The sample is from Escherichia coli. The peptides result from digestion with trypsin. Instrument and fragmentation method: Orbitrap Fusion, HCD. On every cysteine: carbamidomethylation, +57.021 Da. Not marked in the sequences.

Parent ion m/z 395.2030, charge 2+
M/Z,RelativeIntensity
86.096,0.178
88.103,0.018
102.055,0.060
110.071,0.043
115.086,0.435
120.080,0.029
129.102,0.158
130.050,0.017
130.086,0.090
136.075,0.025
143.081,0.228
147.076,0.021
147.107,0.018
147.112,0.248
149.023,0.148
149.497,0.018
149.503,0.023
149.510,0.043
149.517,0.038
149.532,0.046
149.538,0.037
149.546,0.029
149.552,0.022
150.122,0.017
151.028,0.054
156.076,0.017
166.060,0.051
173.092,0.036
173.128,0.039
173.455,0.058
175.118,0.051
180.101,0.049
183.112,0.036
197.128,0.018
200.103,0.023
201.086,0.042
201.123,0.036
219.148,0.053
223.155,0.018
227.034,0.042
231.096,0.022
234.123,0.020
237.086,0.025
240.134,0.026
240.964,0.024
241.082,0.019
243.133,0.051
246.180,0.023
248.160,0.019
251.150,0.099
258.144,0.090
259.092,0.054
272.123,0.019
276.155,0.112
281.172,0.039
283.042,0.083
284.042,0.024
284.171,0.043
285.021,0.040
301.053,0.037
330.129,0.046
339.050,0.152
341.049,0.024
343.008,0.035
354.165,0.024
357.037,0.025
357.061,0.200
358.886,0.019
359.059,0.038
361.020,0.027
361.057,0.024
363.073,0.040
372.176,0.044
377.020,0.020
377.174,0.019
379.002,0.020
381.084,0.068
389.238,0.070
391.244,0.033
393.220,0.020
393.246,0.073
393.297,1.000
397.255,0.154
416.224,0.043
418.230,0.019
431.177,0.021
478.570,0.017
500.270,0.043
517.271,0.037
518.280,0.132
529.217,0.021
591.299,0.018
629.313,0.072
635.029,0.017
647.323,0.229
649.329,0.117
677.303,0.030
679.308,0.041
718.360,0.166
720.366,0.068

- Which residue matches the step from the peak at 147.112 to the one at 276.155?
  The interval measures 129.043 and matches glutamate (E), residue mass 129.043.

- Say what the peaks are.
  86.096 (imm. L/I) | 102.055 (imm. E) | 115.086 (a_2) | 129.102 (y_1-H2O) | 130.086 (y_1-NH3) | 143.081 (b_2) | 147.112 (y_1) | 258.144 (y_2-H2O) | 272.123 (b_3) | 276.155 (y_2) | 330.129 (internal AEE) | 354.165 (internal EEL-H2O) | 372.176 (internal EEL) | 389.238 (y_3) | 500.270 (y_4-H2O) | 518.280 (y_4) | 629.313 (y_5-H2O) | 647.323 (y_5) | 718.360 (y_6)

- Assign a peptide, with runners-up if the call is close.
  * AAEELEK (prob. 99%)

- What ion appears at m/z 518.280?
  Ion: y_4. m/z: 518.280. Corresponds to the last 4 residues (ELEK), charge 1+.

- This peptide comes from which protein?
  Transaldolase A (talA, P0A869), residues 141 to 147.